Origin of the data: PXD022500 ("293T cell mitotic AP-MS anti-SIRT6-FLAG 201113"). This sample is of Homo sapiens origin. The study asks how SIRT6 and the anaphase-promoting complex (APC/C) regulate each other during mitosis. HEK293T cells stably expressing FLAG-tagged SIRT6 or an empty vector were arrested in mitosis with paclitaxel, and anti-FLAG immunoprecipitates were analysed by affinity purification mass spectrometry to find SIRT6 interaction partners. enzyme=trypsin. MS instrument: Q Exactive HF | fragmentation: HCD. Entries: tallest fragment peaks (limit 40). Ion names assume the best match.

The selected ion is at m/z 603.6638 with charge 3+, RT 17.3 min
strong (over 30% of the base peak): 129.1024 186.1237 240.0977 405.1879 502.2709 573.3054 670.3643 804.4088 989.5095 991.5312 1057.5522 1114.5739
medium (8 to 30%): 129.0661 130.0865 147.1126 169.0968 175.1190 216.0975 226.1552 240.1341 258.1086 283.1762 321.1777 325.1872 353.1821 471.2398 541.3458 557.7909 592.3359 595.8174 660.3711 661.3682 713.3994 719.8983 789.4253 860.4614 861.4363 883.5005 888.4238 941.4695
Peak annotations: y1-H2O at 129.1024 | y11++ at 670.3643 | y9 at 1114.5739 | b2-H2O at 240.0977 | b3-H2O at 353.1821 | y9++ at 557.7909 | y1 at 147.1126 | b2 at 258.1086 | y1-NH3 at 130.0865 | y12++ at 719.8983
Best candidate: EQIVPKPEEEVAQK[Carbamidomethyl]K
ID confidence: long shot, 15%
Other contenders: EQIVPKPEEE[Carbamidomethyl]VAQKK (long shot, 5%); EQIVPKPE[Carbamidomethyl]EEVAQKK (long shot, 5%); EQIVPKPEE[Carbamidomethyl]EVAQKK (long shot, 5%)
Neutral mass: 1807.970 Da